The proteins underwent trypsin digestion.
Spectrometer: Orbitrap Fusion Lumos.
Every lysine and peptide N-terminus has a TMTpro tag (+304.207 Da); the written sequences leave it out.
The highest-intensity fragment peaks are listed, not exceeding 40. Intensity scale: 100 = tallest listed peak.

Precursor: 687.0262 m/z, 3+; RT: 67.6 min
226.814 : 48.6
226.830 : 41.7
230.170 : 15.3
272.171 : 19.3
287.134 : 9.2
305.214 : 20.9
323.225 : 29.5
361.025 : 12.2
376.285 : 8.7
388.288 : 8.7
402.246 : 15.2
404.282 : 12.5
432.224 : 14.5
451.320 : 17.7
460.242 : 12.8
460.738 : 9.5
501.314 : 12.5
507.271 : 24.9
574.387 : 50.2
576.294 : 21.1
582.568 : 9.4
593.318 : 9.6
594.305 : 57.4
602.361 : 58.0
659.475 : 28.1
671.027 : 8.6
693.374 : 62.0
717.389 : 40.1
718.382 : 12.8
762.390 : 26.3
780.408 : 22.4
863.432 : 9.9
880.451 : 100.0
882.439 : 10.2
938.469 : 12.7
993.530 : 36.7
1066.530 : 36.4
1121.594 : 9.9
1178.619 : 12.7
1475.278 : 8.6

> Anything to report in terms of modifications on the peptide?
Yes. Modification entry: deamidation on N2.

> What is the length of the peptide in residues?
16 amino acid residues.

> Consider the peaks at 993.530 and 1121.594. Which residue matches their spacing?
Gap 128.064: glutamine (Q), residue mass 128.059.

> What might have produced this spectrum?
SN[Deamidated]SVSTGQIYDTVLNR
Probability correct: 0.98
Competing matches: none in contention

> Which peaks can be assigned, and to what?
402.246 y3
501.314 y4
602.361 y5
717.389 y6
880.451 y7
993.530 y8
1121.594 y9
1178.619 y10
507.271 b2
594.305 b3
693.374 b4
780.408 b5
938.469 b7
1066.530 b8
576.294 b3-H2O
762.390 b5-H2O
287.134 internal-TGQ
305.214 cleaved tag

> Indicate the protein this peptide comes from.
CTP synthase (pyrG, Q6MPP0), residues 87 to 102.